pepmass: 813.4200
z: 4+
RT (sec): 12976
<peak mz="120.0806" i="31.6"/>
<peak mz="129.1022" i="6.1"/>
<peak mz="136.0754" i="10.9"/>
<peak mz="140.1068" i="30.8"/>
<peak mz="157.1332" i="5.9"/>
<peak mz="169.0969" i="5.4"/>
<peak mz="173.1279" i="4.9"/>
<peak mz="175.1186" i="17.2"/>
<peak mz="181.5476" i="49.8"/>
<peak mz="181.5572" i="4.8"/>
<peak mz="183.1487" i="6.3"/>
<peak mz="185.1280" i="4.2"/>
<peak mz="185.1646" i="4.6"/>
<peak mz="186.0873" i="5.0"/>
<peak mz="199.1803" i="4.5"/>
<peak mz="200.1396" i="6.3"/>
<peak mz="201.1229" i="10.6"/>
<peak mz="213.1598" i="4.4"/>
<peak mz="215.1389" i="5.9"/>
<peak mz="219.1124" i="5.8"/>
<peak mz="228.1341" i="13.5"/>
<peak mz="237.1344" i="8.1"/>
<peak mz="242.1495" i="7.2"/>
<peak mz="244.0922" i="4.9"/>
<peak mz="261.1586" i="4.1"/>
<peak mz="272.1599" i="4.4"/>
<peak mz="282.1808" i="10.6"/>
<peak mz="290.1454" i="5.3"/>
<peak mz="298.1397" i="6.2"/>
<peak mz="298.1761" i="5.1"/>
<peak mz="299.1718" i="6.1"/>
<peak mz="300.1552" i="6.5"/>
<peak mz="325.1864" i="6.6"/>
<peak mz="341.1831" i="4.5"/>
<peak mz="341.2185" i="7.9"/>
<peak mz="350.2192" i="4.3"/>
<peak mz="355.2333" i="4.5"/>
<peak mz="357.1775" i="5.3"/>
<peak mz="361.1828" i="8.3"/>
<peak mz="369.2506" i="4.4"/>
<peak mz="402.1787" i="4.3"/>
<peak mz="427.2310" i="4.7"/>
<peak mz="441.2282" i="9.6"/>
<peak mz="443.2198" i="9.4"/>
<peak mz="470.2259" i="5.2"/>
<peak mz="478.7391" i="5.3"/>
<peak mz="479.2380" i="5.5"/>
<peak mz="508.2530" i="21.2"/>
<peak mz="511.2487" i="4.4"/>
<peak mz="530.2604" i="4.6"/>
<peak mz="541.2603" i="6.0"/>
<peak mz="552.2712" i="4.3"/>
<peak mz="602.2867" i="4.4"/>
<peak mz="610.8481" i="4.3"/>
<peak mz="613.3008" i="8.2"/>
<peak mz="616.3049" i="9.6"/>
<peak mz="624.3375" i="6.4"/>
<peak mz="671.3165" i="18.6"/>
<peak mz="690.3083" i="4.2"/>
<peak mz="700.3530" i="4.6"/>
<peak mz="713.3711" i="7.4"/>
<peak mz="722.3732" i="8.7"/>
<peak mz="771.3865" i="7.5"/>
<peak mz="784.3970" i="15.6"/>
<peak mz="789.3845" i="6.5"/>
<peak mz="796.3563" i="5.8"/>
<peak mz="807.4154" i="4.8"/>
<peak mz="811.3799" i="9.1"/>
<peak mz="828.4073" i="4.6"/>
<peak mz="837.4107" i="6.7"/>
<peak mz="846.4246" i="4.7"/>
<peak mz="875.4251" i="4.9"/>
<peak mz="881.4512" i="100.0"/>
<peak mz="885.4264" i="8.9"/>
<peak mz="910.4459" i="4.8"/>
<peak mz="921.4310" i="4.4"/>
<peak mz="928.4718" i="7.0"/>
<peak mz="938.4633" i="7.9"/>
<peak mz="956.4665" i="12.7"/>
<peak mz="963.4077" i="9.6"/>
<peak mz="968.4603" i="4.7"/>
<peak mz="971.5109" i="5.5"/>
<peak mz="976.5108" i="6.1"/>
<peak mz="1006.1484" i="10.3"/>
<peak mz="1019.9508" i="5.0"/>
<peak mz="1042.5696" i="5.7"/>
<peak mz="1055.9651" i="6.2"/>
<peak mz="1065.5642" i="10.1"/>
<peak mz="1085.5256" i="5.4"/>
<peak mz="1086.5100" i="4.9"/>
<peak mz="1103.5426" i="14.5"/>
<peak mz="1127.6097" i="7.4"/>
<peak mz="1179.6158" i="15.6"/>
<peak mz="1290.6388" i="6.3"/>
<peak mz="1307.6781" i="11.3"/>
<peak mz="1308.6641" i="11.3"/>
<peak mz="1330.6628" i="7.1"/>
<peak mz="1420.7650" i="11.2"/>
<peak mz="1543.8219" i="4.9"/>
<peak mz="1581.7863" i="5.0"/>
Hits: {"EVKGDLENAFLNLVQC(+57.02)IQNK(+56.03)PLYFADR": "90%"}
Modified residues: carbamidomethylation on C16 and propionylation on K20 | Precursor mass error: +0.5 ppm | Explained intensity: 60% | Protein: Annexin A2 (ANXA2, P07355) | Location: 247-273 | Species: Homo sapiens | Precursor neutral mass: 3249.651 Da
Annotation:
- 120.0806: F immonium
- 136.0754: Y immonium
- 175.1186: y1
- 185.1646: LV-CO internal
- 186.0873: NA internal
- 200.1396: LN-CO internal
- 201.1229: a2
- 213.1598: LV internal
- 219.1124: AF internal
- 228.1341: LN internal
- 242.1495: IQ internal
- 244.0922: EN internal
- 261.1586: FL internal
- 282.1808: K(+56.03)P internal
- 290.1454: y2
- 299.1718: NK(+56.03) internal
- 341.2185: LNL internal
- 357.1775: LEN internal
- 361.1828: y3
- 402.1787: QC(+57.02)I internal
- 427.2310: QNK(+56.03) internal
- 441.2282: y7²⁺
- 443.2198: b8²⁺
- 470.2259: b9-NH3²⁺
- 478.7391: b9²⁺
- 479.2380: b9²⁺ M+1
- 508.2530: y4
- 511.2487: b5-H2O
- 552.2712: b10²⁺
- 624.3375: b6-H2O
- 671.3165: y5
- 713.3711: b13-H2O²⁺
- 722.3732: b13²⁺
- 771.3865: b7
- 784.3970: y6
- 846.4246: y13-NH3²⁺
- 881.4512: y7
- 885.4264: b8
- 928.4718: a9
- 938.4633: b9-H2O
- 956.4665: b9
- 1065.5642: y8
- 1085.5256: b10-H2O
- 1086.5100: b10-NH3
- 1103.5426: b10
- 1179.6158: y9
- 1290.6388: y10-NH3
- 1307.6781: y10
- 1330.6628: b12
- 1420.7650: y11

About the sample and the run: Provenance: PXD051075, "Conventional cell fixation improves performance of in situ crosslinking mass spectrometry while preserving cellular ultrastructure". The study covers Escherichia coli and Homo sapiens. Experimental condition: strain: A549; material: cells; treatment: 4% formaldehyde fixation; dose: 1 mM labeling reagent; time: 30 min labeling; medium: Ham's F-12K with 10% FBS. Protease: trypsin. Spectra were recorded on Orbitrap Eclipse using HCD fragmentation.